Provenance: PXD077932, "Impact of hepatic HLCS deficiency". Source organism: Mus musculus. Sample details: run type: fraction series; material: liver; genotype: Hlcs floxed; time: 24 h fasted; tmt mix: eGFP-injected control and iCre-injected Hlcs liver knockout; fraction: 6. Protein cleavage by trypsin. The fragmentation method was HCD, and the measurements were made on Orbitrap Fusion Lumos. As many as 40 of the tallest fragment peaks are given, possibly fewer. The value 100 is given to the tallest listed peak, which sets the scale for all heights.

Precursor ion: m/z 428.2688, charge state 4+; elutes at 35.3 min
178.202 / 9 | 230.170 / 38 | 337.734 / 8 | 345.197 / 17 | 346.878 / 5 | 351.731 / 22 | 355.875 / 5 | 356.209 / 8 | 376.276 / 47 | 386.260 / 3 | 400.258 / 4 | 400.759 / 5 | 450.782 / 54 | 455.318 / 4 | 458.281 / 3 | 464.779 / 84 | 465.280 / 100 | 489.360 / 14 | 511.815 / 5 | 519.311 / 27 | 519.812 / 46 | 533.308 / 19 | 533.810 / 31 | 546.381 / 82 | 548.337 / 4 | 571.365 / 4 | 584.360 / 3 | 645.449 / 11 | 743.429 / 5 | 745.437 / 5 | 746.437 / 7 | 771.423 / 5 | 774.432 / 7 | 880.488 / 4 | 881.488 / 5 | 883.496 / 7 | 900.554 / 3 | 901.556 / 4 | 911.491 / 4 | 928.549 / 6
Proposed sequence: [TMT6plex]-DK[TMT6plex]PEHVGLK[TMT6plex] (secure, 99%)
Mods: a TMT 6/10/11-plex tag on the N-terminus, a TMT 6/10/11-plex tag on K2 and a TMT 6/10/11-plex tag on K9; Molecular formula: C69[13C]12H135N16[15N]3O20; Monoisotopic mass: 1709.0444 Da; Backbone bonds with an ion: 8 of 8; Order not fixed by the main ion series: none
Ions assigned:
230.17  intact tag
345.20  b(1)
351.73  b(2)^2
355.88  b(5)^3
376.28  y(1)
400.26  b(3)^2
455.32  internal K[TMT6plex]P
464.78  b(4)^2
489.36  y(2)
533.31  b(5)^2
546.38  y(3)
584.36  internal K[TMT6plex]PE
645.45  y(4)
900.55  a(4)
928.55  b(4)